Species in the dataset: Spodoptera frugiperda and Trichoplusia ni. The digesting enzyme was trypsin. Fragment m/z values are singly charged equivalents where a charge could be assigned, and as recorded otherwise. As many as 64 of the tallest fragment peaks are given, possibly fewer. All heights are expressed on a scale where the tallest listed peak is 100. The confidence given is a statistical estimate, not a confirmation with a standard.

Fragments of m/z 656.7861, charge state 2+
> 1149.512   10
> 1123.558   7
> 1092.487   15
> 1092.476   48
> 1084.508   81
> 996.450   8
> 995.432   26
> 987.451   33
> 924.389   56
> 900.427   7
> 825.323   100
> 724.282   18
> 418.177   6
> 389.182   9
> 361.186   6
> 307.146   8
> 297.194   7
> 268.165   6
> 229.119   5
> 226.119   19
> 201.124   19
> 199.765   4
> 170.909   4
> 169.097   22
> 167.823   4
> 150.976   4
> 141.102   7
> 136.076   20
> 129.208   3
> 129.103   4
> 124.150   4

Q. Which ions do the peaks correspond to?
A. y(1)-H2O = 129.103, imm(Y) = 136.076, int. PA-CO = 141.102, int. PA = 169.097, int. VT = 201.124, int. GPA = 226.119, int. PAV = 268.165, y(2) = 307.146, a(4) = 361.186, b(4) = 389.182, y(3)-NH3 = 418.177, y(5) = 724.282, y(6) = 825.323, y(7) = 924.389, y(8) = 995.432, y(9) = 1092.476, y(10) = 1149.512

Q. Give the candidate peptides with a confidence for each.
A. YGPAVTC(+57.02)EQC(+57.02)K - firm

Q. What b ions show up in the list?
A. b4.

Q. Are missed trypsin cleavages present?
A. None.